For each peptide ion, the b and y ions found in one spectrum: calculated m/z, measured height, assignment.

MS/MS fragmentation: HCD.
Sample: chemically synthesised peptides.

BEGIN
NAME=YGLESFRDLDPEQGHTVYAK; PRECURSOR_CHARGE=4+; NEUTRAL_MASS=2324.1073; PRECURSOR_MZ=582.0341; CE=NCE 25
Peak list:
	{147.113, 5} y1
	{218.150, 2} y2
	{221.092, 24} b2
	{334.176, 6} b3
	{359.698, 2} y6²⁺
	{377.193, 2} y10³⁺
	{381.213, 2} y3
	{388.208, 2} y7²⁺
	{415.535, 1} y11³⁺
	{452.238, 3} y8²⁺
	{463.219, 4} b4
	{480.282, 1} y4
	{541.269, 2} b9²⁺
	{543.606, 2} y14³⁺
	{565.285, 66} y10²⁺
	{581.329, 2} y5
	{592.629, 6} y15³⁺
	{598.783, 13} b10²⁺
	{615.952, 1} b16³⁺
	{621.639, 25} y16³⁺
	{622.799, 5} y11²⁺
	{647.309, 3} b11²⁺
	{664.653, 48} y17³⁺
	{679.341, 1} y12²⁺
	{702.348, 50} y18³⁺
	{711.830, 2} b12²⁺
	{718.388, 3} y6
	{721.355, 100} y19³⁺
	{736.854, 1} y13²⁺
	{775.410, 6} y7
	{888.439, 1} y15²⁺
	{903.468, 3} y8
END

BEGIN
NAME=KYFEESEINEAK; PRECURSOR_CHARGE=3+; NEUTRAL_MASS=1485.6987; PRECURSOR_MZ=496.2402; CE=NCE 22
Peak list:
	{147.113, 7} y1
	{218.150, 11} y2
	{231.121, 1} y4²⁺
	{284.642, 1} b4²⁺
	{287.663, 21} y5²⁺
	{292.166, 5} b2
	{347.193, 7} y3
	{349.163, 5} b5²⁺
	{352.185, 4} y6²⁺
	{392.679, 7} b6²⁺
	{395.701, 20} y7²⁺
	{439.234, 10} b3
	{457.201, 3} b7²⁺
	{460.222, 1} y8²⁺
	{461.235, 80} y4
	{568.277, 29} b4
	{574.320, 100} y5
	{635.285, 1} b10²⁺
	{697.319, 51} b5
	{703.362, 40} y6
	{784.351, 22} b6
	{790.394, 28} y7
	{913.394, 45} b7
	{919.437, 1} y8
	{1026.478, 3} b8
END

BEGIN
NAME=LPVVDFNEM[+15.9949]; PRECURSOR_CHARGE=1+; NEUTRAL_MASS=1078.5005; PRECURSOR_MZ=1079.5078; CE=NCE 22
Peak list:
	{166.053, 2} y1
	{211.144, 4} b2
	{295.096, 10} y2
	{310.213, 10} b3
	{409.139, 17} y3
	{409.281, 20} b4
	{524.308, 51} b5
	{556.207, 26} y4
	{671.234, 52} y5
	{671.376, 71} b6
	{770.303, 53} y6
	{785.419, 58} b7
	{869.371, 6} y7
	{914.462, 100} b8
	{966.424, 16} y8
END